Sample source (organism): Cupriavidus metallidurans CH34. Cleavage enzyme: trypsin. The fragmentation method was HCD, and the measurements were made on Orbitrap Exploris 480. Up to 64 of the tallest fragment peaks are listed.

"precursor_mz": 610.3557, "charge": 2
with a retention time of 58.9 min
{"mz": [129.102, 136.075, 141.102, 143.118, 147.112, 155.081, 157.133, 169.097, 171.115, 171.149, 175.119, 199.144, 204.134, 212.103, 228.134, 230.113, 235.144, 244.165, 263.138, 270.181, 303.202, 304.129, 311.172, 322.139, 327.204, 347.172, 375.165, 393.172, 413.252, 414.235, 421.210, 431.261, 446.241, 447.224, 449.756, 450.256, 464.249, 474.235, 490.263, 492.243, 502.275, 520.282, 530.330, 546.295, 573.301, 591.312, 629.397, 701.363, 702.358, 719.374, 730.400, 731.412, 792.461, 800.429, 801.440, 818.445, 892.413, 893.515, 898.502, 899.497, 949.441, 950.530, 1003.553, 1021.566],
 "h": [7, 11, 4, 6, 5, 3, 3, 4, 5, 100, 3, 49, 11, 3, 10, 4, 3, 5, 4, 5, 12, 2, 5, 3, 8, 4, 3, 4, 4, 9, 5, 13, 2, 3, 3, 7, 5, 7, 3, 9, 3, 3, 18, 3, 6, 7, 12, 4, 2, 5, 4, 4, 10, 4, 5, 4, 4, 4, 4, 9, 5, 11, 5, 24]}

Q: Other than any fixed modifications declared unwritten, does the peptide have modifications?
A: No, none to report.

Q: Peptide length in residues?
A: 12 residues long.

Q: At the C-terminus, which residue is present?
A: K = lysine.

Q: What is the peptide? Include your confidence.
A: VVAGTYVVQVGK - 99%

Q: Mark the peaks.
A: 129.10 [y1-H2O], 136.08 [immonium Y], 147.11 [y1], 171.15 [a2], 199.14 [b2], 204.13 [y2], 212.10 [int. AGT-H2O], 228.13 [int. VQ], 230.11 [int. AGT], 235.14 [int. YV-CO], 263.14 [int. YV], 270.18 [b3], 303.20 [y3], 304.13 [int. GTY-H2O], 322.14 [int. GTY], 327.20 [b4], 413.25 [y4-H2O], 414.24 [y4-NH3], 421.21 [int. GTYV], 431.26 [y4], 490.26 [int. YVVQ], 530.33 [y5], 573.30 [b6-H2O], 591.31 [b6], 629.40 [y6], 792.46 [y7], 893.52 [y8], 899.50 [b9-H2O], 950.53 [y9], 1003.55 [y10-H2O], 1021.57 [y10]

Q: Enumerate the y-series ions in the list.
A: y1, y2, y3, y4, y5, y6, y7, y8, y9 and y10.

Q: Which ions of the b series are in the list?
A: b2, b3, b4 and b6.

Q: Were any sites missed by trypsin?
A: No missed sites.

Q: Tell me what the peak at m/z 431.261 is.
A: m/z 431.261 = y4; the last 4 residues (QVGK), charge 1+.